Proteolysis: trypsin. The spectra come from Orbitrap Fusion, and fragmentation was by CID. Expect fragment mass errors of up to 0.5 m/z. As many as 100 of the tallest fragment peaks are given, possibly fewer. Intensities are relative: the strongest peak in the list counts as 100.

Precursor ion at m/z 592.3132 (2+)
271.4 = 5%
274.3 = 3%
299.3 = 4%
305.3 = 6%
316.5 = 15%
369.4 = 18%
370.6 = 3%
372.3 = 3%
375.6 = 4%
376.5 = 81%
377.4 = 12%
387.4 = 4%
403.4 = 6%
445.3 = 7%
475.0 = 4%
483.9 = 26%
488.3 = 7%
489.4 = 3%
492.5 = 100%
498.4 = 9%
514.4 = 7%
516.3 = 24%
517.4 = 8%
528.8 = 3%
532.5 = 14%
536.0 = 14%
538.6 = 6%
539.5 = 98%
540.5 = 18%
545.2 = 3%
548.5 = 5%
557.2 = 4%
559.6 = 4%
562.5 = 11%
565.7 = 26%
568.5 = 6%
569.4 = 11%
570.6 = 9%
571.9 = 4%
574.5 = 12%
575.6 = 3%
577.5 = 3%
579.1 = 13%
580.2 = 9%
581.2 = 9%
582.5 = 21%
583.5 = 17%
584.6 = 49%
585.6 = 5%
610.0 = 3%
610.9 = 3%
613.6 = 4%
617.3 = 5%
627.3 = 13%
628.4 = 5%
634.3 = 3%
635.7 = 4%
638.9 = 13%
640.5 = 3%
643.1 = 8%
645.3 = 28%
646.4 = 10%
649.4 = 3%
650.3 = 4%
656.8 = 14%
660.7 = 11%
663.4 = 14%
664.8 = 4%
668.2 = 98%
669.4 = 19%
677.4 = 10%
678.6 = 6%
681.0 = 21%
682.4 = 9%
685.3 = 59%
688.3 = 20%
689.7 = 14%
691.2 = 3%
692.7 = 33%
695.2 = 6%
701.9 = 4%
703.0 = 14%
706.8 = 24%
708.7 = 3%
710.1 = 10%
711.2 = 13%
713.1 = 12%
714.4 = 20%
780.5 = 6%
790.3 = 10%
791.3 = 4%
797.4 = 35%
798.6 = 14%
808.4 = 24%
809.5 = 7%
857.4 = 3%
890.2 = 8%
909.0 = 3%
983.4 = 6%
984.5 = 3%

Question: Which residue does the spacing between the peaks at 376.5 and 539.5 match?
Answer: A gap of 163.0 fits tyrosine (Y), residue mass 163.1.

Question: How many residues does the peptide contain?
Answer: 7 amino acid residues.

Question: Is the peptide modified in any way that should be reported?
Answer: Reportable modification: yes; a TMT 6/10/11-plex tag on K7.

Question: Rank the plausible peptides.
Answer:
1. ISWEEYK(tmt) (prob. 99%)

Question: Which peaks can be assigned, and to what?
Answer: 376.5 = y1, 377.4 = y1+i, 492.5 = y5²⁺, 498.4 = b4-H2O, 516.3 = b4, 517.4 = b4+i, 536.0 = y6²⁺, 539.5 = y2, 540.5 = y2+i, 617.3 = a5, 627.3 = b5-H2O, 628.4 = b5-H2O+i, 645.3 = b5, 646.4 = b5+i, 668.2 = y3, 790.3 = b6-H2O, 791.3 = b6-H2O+i, 797.4 = y4, 798.6 = y4+i, 808.4 = b6, 809.5 = b6+i

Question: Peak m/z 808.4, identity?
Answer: Assignment for m/z 808.4: b6, i.e. the first 6 residues (ISWEEY), charge 1+.

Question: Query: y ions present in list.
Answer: y1, y2, y3, y4, y5 and y6.

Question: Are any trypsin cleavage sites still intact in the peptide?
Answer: The peptide contains none.